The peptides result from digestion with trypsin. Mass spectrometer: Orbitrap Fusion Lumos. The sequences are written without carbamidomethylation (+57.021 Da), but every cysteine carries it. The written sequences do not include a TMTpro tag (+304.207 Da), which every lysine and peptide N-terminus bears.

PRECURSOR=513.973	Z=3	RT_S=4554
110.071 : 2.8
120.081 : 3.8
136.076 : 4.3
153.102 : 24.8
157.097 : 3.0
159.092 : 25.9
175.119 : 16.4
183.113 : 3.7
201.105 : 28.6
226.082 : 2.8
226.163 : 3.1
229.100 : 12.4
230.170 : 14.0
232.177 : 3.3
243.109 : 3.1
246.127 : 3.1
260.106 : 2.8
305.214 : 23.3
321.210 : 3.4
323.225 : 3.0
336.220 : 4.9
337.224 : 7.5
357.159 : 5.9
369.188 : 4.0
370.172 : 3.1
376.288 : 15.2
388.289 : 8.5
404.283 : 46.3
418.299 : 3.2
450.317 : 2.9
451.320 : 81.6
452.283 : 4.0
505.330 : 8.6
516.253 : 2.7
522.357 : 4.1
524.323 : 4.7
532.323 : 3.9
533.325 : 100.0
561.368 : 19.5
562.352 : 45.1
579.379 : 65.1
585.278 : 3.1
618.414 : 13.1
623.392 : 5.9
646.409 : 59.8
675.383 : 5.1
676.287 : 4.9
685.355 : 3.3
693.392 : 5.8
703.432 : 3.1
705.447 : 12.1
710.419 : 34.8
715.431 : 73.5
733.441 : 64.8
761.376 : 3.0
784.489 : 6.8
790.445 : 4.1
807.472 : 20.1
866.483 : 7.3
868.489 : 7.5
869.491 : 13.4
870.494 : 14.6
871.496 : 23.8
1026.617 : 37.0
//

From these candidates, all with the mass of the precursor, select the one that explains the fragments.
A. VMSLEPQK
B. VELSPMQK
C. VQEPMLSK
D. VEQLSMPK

Option B.

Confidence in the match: 0.99
Peak annotations: 451.320 = y1; 226.163 = y1²⁺; 579.379 = y2; 710.419 = y3; 807.472 = y4; 404.283 = b1; 533.325 = b2; 646.409 = b3; 733.441 = b4; 561.368 = y2-H2O; 562.352 = y2-NH3; 693.392 = y3-NH3; 790.445 = y4-NH3; 715.431 = b4-H2O; 376.288 = a1; 505.330 = a2; 618.414 = a3; 705.447 = a4; 201.105 = PM-CO internal; 229.100 = PM internal; 260.106 = MQ internal; 357.159 = PMQ internal; 305.214 = whole tag